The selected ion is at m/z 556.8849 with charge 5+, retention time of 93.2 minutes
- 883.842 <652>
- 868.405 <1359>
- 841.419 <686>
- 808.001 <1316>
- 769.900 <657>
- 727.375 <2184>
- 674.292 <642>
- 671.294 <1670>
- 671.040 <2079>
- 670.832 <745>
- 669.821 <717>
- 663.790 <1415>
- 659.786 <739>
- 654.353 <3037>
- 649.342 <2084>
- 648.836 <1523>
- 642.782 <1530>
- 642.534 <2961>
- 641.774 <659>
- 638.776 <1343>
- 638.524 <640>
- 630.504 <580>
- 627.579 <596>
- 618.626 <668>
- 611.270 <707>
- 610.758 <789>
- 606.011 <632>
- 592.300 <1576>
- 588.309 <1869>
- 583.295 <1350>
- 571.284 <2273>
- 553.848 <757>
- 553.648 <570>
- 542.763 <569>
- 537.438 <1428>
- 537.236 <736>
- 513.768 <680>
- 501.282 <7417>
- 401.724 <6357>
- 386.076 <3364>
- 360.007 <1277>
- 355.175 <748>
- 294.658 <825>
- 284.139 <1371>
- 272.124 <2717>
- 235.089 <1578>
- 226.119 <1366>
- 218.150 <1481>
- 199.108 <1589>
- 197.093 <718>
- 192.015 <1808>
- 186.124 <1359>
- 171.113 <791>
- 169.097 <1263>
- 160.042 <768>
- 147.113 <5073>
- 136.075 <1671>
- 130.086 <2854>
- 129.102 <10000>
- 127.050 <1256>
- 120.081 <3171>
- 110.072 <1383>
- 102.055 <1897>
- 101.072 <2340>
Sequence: GDVAFMKHPTVLQNTDGKNPEPWAK
Probability correct: 0.99
Modifications: none
Monoisotopic mass: 2779.3752 Da
Matched intensity: 49%
Bond coverage: 12 of 24
Source protein: Inhibitor of carbonic anhydrase (Inhca, Q9DBD0)
Residues: 550-574
Taxon: Mus musculus
Measured neutral mass: 2779.388 Da
Ions assigned: {"101.07": "Imm-Q", "102.06": "Imm-E", "110.07": "Imm-H", "120.08": "Imm-F", "129.10": "y1-18", "130.09": "y1-17", "147.11": "y1", "218.15": "y2", "272.12": "b3", "355.18": "internal PWA", "501.28": "y4", "513.77": "y9^2", "542.76": "b10^2", "571.28": "y10^2", "583.30": "b11-18^2", "592.30": "b11^2", "648.84": "b12^2", "649.34": "b12^2+i", "669.82": "y12-18^2", "727.38": "y6", "769.90": "b14^2", "841.42": "y7", "868.41": "b8-18"}

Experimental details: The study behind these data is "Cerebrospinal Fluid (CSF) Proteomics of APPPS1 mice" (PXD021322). Taxon: Mus musculus. The sample: material: cerebrospinal fluid; time: adult. Digested with trypsin. Instrument and fragmentation method: Q Exactive, HCD.